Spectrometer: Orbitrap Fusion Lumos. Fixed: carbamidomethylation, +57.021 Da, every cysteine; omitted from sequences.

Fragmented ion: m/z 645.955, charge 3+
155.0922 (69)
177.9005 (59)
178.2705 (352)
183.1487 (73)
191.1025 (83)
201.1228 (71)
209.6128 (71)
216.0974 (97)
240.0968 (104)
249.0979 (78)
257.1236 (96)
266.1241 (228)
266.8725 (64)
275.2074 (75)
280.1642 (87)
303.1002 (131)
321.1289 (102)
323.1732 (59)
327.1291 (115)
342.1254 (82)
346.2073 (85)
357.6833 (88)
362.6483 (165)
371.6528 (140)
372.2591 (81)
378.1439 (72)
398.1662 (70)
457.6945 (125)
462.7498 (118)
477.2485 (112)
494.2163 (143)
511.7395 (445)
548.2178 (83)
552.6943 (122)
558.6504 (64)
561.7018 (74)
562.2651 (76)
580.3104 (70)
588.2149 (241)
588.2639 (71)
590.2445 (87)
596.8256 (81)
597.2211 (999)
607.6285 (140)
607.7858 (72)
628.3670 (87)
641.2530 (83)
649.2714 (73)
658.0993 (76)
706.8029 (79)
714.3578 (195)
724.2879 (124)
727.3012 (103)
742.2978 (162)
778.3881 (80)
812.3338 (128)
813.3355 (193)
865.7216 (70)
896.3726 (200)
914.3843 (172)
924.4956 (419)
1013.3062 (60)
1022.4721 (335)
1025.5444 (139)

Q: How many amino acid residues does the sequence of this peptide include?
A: The peptide has 17 residues.

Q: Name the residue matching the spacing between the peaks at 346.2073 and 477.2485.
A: Here the gap is 131.0412, a match for methionine (M) with its residue mass of 131.0405.

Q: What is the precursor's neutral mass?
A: The m/z less the proton mass (1.00728), all multiplied by 3, is 1934.843 Da.

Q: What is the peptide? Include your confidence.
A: HQPMM[+15.9949]TATPLS[+79.9663]PAMQAK
How sure: 0.90
Runners-up: HQPM[+15.9949]MTATPLS[+79.9663]PAMQAK - 0.05

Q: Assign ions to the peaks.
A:
511.7395 y9 2+
924.4956 y9-H3PO4
1022.4721 y9
266.1241 b2
896.3726 b8-H2O
714.3578 y7-H3PO4
813.3355 b7
914.3843 b8
362.6483 b6-H2O 2+
742.2978 b6
494.2163 b4
371.6528 b6 2+
1025.5444 y10-H3PO4
812.3338 y7
457.6945 b8 2+
724.2879 b6-H2O
462.7498 y9-H3PO4 2+
477.2485 y4
321.1289 b5 2+
357.6833 y7-H3PO4 2+
346.2073 y3
641.2530 b5
548.2178 internal PMM[+15.9949]TA
249.0979 b2-NH3
562.2651 y10 2+
649.2714 internal PMM[+15.9949]TAT
378.1439 internal PLS[+79.9663]
201.1228 y2-NH3
398.1662 b7-H2O 2+
323.1732 y6 2+

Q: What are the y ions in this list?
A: y3, y4, y6, y7, y9 and y10.